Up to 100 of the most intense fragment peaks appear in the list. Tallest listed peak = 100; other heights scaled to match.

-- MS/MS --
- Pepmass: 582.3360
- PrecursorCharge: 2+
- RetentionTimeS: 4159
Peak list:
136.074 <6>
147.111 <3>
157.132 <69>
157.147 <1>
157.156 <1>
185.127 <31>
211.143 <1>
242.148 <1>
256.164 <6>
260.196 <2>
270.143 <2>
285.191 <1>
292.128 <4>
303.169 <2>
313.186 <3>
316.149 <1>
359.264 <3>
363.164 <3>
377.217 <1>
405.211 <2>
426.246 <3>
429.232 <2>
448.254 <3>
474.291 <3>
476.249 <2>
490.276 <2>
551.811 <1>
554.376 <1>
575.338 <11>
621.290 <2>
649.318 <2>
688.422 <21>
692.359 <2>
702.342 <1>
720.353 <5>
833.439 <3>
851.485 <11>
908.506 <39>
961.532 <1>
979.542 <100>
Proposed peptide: AIAGYLTDVIK - 99%
Modifications: none; Elemental formula: C54H90N12O16; Calculated monoisotopic mass: 1162.6598 Da; Matched intensity: 92%; Observed mass: 1162.657 Da; Order not fixed by the main ion series: A1-I2
Labelled peaks: immonium Y 136.074, y1 147.111, a2 157.132, b2 185.127, internal IAG 242.148, b3 256.164, y2 260.196, a4 285.191, internal AGY 292.128, b4 313.186, internal TDV 316.149, y3 359.264, internal IAGY 405.211, y7++ 426.246, internal LTDV 429.232, a5 448.254, y4 474.291, b5 476.249, y9++ 490.276, y5 575.338, y6 688.422, y7 851.485, y8 908.506, y9-H2O 961.532, y9 979.542

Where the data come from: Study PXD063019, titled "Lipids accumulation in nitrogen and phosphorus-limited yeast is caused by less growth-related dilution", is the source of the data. The study's record names Yarrowia lipolytica and Rhodotorula toruloides. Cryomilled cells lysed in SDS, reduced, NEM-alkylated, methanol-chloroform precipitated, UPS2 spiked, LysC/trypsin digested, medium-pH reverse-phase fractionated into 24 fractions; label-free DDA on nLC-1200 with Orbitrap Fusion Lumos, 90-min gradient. Enzyme: trypsin. These are HCD spectra.